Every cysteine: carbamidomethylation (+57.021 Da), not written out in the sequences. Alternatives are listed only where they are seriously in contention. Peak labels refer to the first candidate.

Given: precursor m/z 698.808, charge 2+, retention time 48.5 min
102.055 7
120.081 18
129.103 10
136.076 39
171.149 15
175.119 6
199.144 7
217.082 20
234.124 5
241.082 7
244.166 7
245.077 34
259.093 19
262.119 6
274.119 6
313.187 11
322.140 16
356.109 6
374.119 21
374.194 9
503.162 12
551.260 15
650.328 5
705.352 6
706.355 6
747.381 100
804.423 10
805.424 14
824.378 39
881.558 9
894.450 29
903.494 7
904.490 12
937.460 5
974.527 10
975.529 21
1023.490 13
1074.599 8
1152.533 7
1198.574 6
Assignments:
m/z 175.119: y1
m/z 551.260: y5
m/z 650.328: y6
m/z 747.381: y7
m/z 374.194: y7++
m/z 894.450: y8
m/z 1023.490: y9
m/z 1152.533: y10
m/z 245.077: b2
m/z 374.119: b3
m/z 503.162: b4
m/z 356.109: b3-H2O
m/z 217.082: a2
m/z 241.082: int. EE-H2O
m/z 259.093: int. EE
m/z 102.055: E immonium
m/z 120.081: F immonium
Peptide matches: {"DEEEFPVSMTGR": "high, 99%"}
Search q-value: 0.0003; Observed mass: 1395.601 Da; Cleavage: one end was not made by the enzyme

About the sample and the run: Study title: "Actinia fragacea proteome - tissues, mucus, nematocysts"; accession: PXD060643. Sample: Actinia fragacea. Protein digestion was performed with trypsin. Instrument: Q Exactive HF, HCD.